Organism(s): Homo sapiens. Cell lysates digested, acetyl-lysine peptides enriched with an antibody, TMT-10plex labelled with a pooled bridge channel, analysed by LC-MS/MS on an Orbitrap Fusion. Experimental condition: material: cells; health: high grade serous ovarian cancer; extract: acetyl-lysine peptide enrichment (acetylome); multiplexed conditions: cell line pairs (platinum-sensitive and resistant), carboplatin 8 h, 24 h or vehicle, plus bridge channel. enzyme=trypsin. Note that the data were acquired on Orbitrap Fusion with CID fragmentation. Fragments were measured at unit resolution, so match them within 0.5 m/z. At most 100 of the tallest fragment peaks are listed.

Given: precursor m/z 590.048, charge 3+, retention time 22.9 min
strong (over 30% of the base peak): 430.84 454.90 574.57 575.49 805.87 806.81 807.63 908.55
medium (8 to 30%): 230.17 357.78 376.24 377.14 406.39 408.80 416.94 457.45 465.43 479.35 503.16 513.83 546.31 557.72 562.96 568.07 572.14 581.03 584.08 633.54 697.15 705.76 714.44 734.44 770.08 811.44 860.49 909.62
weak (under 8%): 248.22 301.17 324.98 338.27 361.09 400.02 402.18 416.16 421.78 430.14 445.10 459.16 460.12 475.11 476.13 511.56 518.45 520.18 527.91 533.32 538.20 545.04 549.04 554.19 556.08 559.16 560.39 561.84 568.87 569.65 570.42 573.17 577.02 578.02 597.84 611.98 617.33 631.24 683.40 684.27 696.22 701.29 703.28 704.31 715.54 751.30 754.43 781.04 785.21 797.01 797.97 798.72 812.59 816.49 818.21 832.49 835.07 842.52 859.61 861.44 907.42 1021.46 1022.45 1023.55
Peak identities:
376.24	y1
546.31	y2
617.33	y3
714.44	y4
357.78	y4++
811.44	y5
406.39	y5++
908.55	y6
454.90	y6++
633.54	y7++
734.44	y9++
301.17	b1
402.18	b2
503.16	b3
860.49	b4
430.84	b4++
479.35	b5++
697.15	b9++
842.52	b4-H2O
584.08	precursor-H2O+++
715.54	y4 M+1
812.59	y5 M+1
861.44	b4 M+1
909.62	y6 M+1
Best match: (tmt)-ATTK(tmt)PPPAK(ac)K(tmt)
Est. probability: 99%
Close rivals: none
Modified residues: a TMT 6/10/11-plex tag on the N-terminus, a TMT 6/10/11-plex tag on K4, acetylation on K9 and a TMT 6/10/11-plex tag on K10
Bond coverage: 9 of 9
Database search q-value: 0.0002
Protein: Nucleolar and coiled-body phosphoprotein 1 (NOLC1, Q14978)
Position in protein: 348-357
Taxon: Homo sapiens
Neutral mass: 1767.122 Da